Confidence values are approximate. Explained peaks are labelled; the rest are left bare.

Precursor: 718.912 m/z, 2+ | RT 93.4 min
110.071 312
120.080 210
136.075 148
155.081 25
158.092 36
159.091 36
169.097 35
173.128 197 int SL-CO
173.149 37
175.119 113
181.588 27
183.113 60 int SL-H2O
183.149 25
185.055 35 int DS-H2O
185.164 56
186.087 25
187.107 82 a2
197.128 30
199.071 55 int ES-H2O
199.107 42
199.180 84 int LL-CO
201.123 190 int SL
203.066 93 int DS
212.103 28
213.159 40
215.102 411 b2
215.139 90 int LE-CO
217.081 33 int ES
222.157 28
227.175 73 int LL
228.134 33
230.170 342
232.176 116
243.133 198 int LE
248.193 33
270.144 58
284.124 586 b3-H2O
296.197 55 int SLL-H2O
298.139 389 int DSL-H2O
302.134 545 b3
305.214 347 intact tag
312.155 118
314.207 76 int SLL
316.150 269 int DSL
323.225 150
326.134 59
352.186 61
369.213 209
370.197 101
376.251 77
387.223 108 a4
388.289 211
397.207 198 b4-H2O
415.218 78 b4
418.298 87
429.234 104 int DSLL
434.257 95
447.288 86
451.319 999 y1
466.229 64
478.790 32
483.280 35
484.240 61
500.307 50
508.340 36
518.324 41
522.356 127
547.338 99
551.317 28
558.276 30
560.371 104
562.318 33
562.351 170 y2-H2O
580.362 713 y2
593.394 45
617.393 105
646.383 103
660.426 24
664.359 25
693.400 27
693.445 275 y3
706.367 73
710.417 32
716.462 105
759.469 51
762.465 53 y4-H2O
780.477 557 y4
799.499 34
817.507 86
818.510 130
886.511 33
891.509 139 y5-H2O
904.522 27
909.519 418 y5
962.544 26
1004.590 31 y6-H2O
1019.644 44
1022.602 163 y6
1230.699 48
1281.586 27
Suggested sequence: VDSLLESLEK[TMTpro]
Reliability: confident
Modified residues: a TMTpro tag on K10
Calculated monoisotopic mass: 1435.8095 Da
Explained intensity: 62%
Backbone bonds with an ion: 8 of 9
Protein match: Heterogeneous nuclear ribonucleoproteins C1/C2 (Hnrnpc, Q9Z204)
Location: 208-217
Species: Mus musculus
Measured neutral mass: 1435.809 Da
Residues whose order the peaks leave open: V1-D2

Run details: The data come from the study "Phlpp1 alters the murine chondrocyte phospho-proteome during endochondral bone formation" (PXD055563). This sample is of Mus musculus origin. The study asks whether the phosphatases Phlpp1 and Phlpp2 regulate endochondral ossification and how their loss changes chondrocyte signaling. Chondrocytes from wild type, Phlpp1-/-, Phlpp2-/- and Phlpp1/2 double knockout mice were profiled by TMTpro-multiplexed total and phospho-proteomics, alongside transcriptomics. Recorded for this sample: material: chondrocytes; extract: total protein (unenriched); fraction: 09. Digest: trypsin. These spectra were measured on Orbitrap Fusion Lumos.